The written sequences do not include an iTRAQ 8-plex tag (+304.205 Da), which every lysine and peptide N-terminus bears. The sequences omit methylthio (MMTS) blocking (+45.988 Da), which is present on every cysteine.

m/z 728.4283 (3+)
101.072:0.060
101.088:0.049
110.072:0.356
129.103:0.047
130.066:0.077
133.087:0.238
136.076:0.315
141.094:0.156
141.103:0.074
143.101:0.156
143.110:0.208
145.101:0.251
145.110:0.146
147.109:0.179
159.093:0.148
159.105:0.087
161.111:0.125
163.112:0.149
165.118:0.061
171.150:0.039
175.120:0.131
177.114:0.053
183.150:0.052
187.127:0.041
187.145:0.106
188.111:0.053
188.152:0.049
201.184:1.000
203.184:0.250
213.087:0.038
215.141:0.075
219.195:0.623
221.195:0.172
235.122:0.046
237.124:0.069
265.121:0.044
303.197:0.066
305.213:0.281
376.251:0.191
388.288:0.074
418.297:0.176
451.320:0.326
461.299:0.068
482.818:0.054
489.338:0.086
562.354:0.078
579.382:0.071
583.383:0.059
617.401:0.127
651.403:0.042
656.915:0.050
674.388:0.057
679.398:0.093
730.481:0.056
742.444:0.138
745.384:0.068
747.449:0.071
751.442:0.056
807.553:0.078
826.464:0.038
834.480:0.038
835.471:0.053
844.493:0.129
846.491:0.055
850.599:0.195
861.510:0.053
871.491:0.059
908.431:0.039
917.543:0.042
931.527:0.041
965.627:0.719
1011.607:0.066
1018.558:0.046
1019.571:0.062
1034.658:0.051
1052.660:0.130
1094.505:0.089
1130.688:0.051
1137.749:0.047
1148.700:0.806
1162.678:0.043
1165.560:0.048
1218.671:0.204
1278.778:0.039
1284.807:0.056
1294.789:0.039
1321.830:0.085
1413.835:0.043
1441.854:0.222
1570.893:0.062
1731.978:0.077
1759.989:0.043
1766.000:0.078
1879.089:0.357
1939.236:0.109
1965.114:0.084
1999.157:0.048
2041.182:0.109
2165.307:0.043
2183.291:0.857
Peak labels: p 2183.291 | b3 965.627 | y1 451.320 | imm Y 136.076 | cleaved tag 305.213 | b7 1441.854 | y7 1218.671 | b2 850.599 | b1 418.297 | y3 742.444 | b4 1052.660 | y9 1766.000 | y2-17 562.354 | y2 579.382 | imm Q 101.072 | y4 871.491 | b4-18 1034.658 | b6^2 656.915 | y5 1018.558
Best match: LKN(+0.98)SLFEYQK - very strong
Mods: deamidation on N3 | Formula: C80[13C]21H163N22[15N]3O27 | Error: -6.2 ppm | Share of listed intensity explained: 30% | Bonds covered: 9 of 9 | Protein's organism: Homo sapiens

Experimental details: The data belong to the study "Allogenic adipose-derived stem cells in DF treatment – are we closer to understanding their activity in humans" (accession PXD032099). The sample originates from Homo sapiens. Sample details: material: wound scraping; clinical group: neuropathic diabetic foot ulcer. enzyme=trypsin. The spectra were recorded on Q Exactive. Peaks come from MaxQuant's processed lists, in which most multiply charged fragments are given as 1+.